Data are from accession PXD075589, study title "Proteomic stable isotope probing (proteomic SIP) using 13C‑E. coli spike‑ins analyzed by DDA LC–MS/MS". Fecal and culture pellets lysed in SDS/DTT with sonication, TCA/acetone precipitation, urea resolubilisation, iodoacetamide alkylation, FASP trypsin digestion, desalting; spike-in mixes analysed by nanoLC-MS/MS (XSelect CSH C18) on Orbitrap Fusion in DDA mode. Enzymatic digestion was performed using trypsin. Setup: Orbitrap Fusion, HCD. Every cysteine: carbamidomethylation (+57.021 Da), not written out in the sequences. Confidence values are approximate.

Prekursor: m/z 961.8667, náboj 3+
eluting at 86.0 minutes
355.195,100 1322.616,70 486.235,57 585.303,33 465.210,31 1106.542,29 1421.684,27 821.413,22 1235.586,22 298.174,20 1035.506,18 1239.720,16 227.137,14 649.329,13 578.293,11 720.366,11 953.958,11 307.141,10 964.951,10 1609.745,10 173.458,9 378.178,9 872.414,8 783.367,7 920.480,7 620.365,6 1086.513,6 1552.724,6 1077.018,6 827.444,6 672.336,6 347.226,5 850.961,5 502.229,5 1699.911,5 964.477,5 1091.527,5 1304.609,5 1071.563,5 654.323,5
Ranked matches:
#1 VLVDTDIAPFIPDFTPLQNEVLVSLK [60%]
Ions assigned: 347.23 = y3, 620.37 = y11^2+, 827.44 = b8, 1071.56 = b10, 1239.72 = y11, 1699.91 = y15